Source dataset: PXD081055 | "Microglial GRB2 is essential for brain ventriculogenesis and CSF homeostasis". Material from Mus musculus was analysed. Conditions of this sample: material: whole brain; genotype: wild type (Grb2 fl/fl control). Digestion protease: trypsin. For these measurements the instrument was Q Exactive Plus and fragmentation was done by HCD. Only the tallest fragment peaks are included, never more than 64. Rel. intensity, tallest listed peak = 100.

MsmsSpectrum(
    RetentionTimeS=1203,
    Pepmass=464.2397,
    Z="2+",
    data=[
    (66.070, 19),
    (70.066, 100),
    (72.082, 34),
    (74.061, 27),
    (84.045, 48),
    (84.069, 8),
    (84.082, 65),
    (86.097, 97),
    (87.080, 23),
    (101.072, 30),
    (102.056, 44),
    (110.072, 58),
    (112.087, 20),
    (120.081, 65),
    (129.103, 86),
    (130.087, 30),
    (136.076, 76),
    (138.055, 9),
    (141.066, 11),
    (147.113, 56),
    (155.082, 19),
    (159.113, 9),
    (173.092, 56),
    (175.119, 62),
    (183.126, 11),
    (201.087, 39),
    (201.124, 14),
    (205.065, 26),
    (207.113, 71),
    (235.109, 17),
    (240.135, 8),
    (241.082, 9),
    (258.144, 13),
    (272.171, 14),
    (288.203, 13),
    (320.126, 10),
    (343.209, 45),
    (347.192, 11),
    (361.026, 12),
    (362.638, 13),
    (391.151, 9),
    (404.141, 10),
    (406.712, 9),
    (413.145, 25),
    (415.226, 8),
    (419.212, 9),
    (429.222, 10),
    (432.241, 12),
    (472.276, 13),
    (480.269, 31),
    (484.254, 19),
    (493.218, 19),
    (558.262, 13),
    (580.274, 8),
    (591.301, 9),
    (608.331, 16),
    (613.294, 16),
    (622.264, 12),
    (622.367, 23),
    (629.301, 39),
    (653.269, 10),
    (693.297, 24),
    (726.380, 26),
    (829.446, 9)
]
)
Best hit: M(+15.99)GTPHLQK
Match confidence: strong
Modified residues: oxidation on M1
Intensity explained: 39%
Bonds covered: 3 of 7
Neutral mass: 926.465 Da
Residues the ladder does not order: M1-G2, P4-Q7
Ion assignments:
immonium P	70.066
immonium T	74.061
immonium Q-17	84.045
immonium K-17	84.082
immonium L/I	86.097
immonium Q	101.072
immonium H	110.072
y1-18	129.103
y1-17	130.087
b2-64	141.066
y1	147.113
b2	205.065
y2-17	258.144
parent-64^2+	432.241
y5	622.367